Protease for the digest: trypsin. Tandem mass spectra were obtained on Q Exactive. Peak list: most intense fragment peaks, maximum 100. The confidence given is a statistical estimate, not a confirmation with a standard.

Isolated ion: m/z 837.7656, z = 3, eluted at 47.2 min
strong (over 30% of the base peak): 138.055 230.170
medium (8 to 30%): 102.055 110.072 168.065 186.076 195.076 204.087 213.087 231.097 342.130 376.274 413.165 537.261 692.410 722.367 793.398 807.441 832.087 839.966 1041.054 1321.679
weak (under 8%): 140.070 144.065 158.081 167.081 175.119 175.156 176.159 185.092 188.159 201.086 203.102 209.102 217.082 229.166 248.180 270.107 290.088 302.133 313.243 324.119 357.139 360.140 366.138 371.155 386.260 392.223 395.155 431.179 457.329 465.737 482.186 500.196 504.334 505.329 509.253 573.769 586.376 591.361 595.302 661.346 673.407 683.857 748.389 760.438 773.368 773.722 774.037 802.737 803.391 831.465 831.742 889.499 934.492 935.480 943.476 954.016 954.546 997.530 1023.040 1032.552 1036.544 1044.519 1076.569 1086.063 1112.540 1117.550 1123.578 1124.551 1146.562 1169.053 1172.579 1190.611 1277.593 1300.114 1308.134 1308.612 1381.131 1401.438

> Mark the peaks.
| m/z | ion |
|---|---|
| 376.274 | y1 +K[+229.1629] |
| 504.334 | y2 +Q |
| 591.361 | y3 +S |
| 692.410 | y4 +T |
| 807.441 | y5 +D |
| 1036.544 | y7 +TQ |
| 1123.578 | y8 +S |
| 1321.679 | y10 +PT |
| 661.346 | y10++ |
| 839.966 | y11++ +K[+229.1629] |
| 889.499 | y12++ +V |
| 954.016 | y13++ +E |
| 997.530 | y14++ +S |
| 1041.054 | y15++ +S |
| 1076.569 | y16++ +A |
| 231.097 | b2 +ET |
| 360.140 | b3 +E |
| 431.179 | b4 +A |
| 1190.611 | b9 |
| 831.465 | y11-NH3++ |
| 1032.552 | y15-NH3++ |
| 213.087 | b2-H2O |
| 342.130 | b3-H2O |
| 413.165 | b4-H2O |
| 500.196 | b5-H2O |
| 1172.579 | b9-H2O |
| 102.055 | a1 |
| 203.102 | a2 |
| 832.087 | precursor-NH3+++ |
| 302.133 | internal TEA |
| 586.376 | internal EVK[+229.1629] |
| 673.407 | internal SEVK[+229.1629] |
| 230.170 | tag ion |

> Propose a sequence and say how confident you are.
ETEASSEVK[+229.1629]PTSTQDTSQK[+229.1629]
Chance of being right: 0.99

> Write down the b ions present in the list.
b2, b3, b4 and b9.

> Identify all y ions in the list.
y1, y2, y3, y4, y5, y7, y8, y10, y11, y12, y13, y14, y15 and y16.

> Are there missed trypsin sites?
It has none.

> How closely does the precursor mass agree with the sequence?
The expected m/z is 837.7657, making the error -0.2 ppm.